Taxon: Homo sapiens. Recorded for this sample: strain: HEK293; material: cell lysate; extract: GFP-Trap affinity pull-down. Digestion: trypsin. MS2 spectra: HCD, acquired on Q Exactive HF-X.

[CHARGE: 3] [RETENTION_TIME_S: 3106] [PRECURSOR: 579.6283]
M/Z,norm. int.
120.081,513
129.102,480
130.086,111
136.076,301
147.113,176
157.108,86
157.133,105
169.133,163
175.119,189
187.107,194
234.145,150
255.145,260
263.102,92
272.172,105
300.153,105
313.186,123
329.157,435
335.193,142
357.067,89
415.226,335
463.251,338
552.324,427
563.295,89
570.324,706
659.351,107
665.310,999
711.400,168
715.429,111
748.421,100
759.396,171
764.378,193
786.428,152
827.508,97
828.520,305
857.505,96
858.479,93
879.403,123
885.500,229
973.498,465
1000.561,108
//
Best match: SGPVKLEFDVSDGATSK (confidence 99%)
Modifications: none
Elemental formula: C75H121N19O28
Monoisotopic mass: 1735.8628 Da
Precursor mass error: +0.1 ppm
Share of listed intensity explained: 43%
Bonds covered: 8 of 16
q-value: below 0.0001
Observed mass: 1735.863 Da
Fragment assignments:
ion	m/z
y1 +K	147.113
y2 +S	234.145
y3 +T	335.193
y5 +GA	463.251
y7 +SD	665.310
y8 +V	764.378
y9 +D	879.403
b7	711.400
b8 +F	858.479
b9 +D	973.498
y1-H2O	129.102
y1-NH3	130.086
imm F	120.081